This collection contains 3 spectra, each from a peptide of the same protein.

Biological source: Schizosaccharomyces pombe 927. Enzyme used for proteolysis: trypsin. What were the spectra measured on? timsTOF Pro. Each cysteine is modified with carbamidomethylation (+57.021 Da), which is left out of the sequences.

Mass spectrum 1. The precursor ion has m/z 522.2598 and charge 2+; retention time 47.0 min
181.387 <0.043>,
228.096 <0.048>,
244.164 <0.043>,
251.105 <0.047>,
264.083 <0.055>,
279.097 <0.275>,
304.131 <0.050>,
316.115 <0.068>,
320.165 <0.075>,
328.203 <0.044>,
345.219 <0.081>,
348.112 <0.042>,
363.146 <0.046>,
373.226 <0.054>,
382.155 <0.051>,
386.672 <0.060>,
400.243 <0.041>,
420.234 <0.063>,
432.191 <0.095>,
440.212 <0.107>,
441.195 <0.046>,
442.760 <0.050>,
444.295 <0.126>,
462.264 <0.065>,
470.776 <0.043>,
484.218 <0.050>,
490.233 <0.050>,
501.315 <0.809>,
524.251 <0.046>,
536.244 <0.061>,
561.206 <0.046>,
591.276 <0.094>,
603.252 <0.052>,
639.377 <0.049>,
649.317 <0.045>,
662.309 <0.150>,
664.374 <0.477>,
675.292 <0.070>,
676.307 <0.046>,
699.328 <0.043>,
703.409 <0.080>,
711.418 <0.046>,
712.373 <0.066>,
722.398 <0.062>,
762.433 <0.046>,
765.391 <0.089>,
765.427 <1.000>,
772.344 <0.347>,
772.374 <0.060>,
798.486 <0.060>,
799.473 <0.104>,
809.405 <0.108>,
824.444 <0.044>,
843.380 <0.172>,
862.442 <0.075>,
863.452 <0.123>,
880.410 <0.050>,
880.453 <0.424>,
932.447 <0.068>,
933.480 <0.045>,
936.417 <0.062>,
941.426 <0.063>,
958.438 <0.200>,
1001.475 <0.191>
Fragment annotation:
345.22 y3
444.30 y4
501.32 y5
664.37 y6
765.43 y7
880.45 y8
279.10 b2
328.20 y3-NH3
862.44 y8-H2O
251.11 a2
Peptide call: YDTYGVVAR - 99%

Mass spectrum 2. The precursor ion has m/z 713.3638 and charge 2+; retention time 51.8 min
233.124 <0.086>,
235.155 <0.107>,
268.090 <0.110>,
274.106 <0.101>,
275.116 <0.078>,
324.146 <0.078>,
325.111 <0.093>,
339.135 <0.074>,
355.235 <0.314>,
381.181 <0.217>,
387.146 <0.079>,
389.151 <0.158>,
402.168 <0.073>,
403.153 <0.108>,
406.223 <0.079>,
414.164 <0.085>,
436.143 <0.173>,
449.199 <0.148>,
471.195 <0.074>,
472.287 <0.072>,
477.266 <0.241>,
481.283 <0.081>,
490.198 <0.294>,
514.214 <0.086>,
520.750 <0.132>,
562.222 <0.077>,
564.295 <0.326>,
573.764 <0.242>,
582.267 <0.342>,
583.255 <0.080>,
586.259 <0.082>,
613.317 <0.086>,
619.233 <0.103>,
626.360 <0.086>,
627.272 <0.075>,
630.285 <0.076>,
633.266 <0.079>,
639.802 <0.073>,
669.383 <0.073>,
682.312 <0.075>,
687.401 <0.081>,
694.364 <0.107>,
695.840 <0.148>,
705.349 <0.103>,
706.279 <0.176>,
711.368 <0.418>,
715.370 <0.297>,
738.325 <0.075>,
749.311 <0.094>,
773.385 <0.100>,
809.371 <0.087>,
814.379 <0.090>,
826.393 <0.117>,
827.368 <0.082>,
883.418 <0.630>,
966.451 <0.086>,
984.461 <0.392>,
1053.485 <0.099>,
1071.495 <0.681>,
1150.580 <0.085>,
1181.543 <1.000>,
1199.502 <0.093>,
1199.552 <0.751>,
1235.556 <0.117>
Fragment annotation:
406.22 y4
477.27 y5
564.30 y6
711.37 y7
826.39 y8
883.42 y9
984.46 y10
1071.50 y11
1199.55 y12
355.24 b3
715.37 b7
809.37 y8-NH3
966.45 y10-H2O
1053.49 y11-H2O
1181.54 y12-H2O
Peptide call: ILQSTGDFSAATSK - 99%

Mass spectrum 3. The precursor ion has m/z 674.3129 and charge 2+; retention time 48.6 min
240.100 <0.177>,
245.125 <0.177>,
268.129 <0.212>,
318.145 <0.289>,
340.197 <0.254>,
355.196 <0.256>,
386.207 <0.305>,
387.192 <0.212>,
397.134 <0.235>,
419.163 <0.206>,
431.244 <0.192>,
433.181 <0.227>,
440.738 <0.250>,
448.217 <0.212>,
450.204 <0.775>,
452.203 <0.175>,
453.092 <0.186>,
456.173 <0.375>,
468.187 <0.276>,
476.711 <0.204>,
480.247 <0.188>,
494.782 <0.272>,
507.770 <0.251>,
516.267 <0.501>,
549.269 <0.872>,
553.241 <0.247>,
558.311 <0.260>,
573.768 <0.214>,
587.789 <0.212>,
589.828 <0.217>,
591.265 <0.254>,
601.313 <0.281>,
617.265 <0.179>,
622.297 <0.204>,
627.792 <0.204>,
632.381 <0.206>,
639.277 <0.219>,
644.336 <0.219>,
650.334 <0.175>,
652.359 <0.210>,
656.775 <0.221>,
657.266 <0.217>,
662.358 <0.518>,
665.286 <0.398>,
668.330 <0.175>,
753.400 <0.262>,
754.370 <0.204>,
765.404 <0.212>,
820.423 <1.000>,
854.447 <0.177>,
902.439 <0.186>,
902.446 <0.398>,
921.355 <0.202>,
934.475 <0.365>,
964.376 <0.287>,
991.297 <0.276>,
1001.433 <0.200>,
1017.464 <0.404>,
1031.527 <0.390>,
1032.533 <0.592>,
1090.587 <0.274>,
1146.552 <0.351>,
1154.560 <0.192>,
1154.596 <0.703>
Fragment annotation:
450.20 y4
549.27 y5
662.36 y6
820.42 y8
934.48 y9
1031.53 y10
516.27 y10++
1146.55 y11
573.77 y11++
318.15 y3-NH3
433.18 y4-NH3
644.34 y6-H2O
397.13 b4-NH3
386.21 int. NGTL
Peptide call: SNDPNGTLVDGMK - 99%

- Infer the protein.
  Nuclear envelope protein ndc1 (cut11, O13961).

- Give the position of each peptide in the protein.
  SNDPNGTLVDGMK (296-308), ILQSTGDFSAATSK (368-381), YDTYGVVAR (507-515).

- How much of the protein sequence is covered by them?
  36 of 601 residues covered (6%).